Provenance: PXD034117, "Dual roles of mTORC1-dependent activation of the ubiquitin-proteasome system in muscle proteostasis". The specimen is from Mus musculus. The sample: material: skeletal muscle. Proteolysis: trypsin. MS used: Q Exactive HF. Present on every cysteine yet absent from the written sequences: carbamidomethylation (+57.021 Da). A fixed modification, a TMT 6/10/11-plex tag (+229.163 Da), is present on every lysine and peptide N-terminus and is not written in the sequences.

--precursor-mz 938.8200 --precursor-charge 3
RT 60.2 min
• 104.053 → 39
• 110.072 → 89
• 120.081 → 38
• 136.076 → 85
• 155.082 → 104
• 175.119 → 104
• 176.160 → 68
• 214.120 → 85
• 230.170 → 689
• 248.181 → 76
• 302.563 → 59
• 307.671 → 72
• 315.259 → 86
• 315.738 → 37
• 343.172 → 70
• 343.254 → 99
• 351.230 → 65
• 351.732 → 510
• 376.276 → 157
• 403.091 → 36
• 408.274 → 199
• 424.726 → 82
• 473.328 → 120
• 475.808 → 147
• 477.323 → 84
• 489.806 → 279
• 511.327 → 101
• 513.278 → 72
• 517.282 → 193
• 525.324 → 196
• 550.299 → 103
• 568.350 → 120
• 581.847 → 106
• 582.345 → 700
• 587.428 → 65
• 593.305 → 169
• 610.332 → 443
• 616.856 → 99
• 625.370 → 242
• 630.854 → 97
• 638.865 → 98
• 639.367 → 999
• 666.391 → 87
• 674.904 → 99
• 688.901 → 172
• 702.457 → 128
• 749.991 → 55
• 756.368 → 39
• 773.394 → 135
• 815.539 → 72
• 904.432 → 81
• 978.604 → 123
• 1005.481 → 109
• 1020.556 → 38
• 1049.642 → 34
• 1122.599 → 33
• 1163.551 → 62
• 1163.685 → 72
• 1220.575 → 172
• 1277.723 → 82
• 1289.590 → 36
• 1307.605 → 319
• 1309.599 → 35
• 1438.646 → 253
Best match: KDLYANNVMSGGTTMYPGIAD(-18.01)R, highly likely, 85%; or other, less likely, 15%
Mods: dehydration on D21
Chemical formula: C117[13C]8H198N30[15N]2O37S2
Precursor error: +4.8 ppm
Intensity explained: 71%
Bonds covered: 18 of 21
Protein's organism: Mus musculus
Observed mass: 2813.438 Da
Assignments:
| m/z | ion |
|---|---|
| 104.05 | Imm-M |
| 136.08 | Imm-Y |
| 155.08 | internal-PG |
| 175.12 | y1 |
| 214.12 | internal-NV |
| 230.17 | cleaved tag |
| 343.17 | y3 |
| 351.73 | b2 2+ |
| 408.27 | b3 2+ |
| 489.81 | b4 2+ |
| 513.28 | y5 |
| 525.32 | b5 2+ |
| 582.35 | b6 2+ |
| 587.43 | b1 |
| 593.31 | y6-NH3 |
| 610.33 | y6 |
| 630.85 | b7-NH3 2+ |
| 639.37 | b7 2+ |
| 688.90 | b8 2+ |
| 702.46 | b2 |
| 756.37 | y7-NH3 |
| 773.39 | y7 |
| 815.54 | b3 |
| 904.43 | y8 |
| 978.60 | b4 |
| 1005.48 | y9 |
| 1049.64 | b5 |
| 1163.55 | y11 |
| 1163.69 | b6 |
| 1220.58 | y12 |
| 1277.72 | b7 |
| 1289.59 | y13-H2O |
| 1307.61 | y13 |
| 1438.65 | y14 |